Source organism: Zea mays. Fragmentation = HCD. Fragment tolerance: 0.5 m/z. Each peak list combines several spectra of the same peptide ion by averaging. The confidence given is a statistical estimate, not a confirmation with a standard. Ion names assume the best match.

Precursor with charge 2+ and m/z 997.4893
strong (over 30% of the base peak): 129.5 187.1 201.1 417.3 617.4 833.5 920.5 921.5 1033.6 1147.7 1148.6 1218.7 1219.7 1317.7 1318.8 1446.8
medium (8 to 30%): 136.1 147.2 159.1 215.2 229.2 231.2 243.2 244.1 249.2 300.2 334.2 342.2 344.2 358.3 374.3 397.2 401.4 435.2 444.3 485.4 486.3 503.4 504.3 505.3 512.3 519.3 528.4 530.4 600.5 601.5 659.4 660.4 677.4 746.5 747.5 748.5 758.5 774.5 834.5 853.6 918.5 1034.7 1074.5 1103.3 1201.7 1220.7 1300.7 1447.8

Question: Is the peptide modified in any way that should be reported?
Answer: Modifications to report: none.

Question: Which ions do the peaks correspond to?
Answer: [(147.2, "y1"), (374.3, "y3"), (503.4, "y4"), (617.4, "y5"), (746.5, "y6"), (833.5, "y7"), (920.5, "y8"), (1033.6, "y9"), (1147.7, "y10"), (1218.7, "y11"), (1317.7, "y12"), (1446.8, "y13"), (187.1, "b2"), (334.2, "b3"), (435.2, "b4"), (677.4, "b6"), (1074.5, "b10"), (243.2, "y2-17"), (485.4, "y4-18"), (600.5, "y5-17"), (1300.7, "y12-17"), (417.3, "b4-18"), (530.4, "b5-18"), (659.4, "b6-18"), (758.5, "b7-18"), (159.1, "a2"), (834.5, "y7+i"), (921.5, "y8+i"), (1034.7, "y9+i"), (1148.6, "y10+i"), (1219.7, "y11+i"), (1318.8, "y12+i"), (1447.8, "y13+i")]

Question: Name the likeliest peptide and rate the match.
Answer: GEFTLEVANLSSENENLK (99%)

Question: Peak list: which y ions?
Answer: y1, y3, y4, y5, y6, y7, y8, y9, y10, y11, y12 and y13.

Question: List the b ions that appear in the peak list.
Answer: b2, b3, b4, b6 and b10.

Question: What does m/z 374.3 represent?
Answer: The peak at m/z 374.3 is y3: the last 3 residues (NLK), charge 1+.